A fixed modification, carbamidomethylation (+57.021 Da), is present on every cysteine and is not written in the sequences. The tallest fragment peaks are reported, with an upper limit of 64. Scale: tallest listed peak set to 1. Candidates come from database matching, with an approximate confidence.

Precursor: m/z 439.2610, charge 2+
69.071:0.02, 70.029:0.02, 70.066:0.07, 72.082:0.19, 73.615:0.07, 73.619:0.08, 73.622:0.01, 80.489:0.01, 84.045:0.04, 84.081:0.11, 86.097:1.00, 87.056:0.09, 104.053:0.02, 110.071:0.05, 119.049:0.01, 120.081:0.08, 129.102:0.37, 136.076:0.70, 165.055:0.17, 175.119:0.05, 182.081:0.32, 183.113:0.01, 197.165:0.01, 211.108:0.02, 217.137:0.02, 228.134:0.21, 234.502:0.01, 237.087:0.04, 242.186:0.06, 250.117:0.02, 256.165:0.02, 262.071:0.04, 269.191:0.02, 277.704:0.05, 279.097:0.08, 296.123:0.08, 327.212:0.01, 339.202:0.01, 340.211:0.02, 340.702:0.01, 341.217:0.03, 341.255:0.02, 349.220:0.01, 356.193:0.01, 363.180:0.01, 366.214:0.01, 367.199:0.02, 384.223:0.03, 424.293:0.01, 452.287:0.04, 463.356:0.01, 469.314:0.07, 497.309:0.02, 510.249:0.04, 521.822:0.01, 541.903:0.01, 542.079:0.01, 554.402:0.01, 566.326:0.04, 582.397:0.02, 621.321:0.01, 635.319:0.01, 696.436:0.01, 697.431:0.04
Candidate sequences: {"IKVQINY": "highly likely"}
Theoretical neutral mass: 876.5069 Da
Precursor error: +0.6 ppm
Bond coverage: 5 of 6
Source protein: Vitellogenin (NEMVEDRAFT_v1g205229, A7S177)
Position in protein: 1419-1425
Taxon: Nematostella vectensis
Fragment annotation:
y1	182.081
y2	296.123
b2	242.186
b3	341.255
b4	469.314
b5	582.397
b6	696.436
y2-NH3	279.097
b4-NH3	452.287
b6-NH3++	340.211
a5	554.402
int VQ	228.134
int VQI	341.217
int QIN	356.193
imm. V	72.082
imm. Q-NH3	84.045
imm. K-NH3	84.081
imm. L/I	86.097
imm. N	87.056
imm. Y	136.076

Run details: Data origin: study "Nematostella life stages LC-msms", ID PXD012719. Sample organism: Nematostella vectensis. Proteins were subjected to digestion with trypsin. Acquisition instrument: Q Exactive. Multiply charged fragments may be listed at their singly charged m/z, since the data were charge-deconvoluted.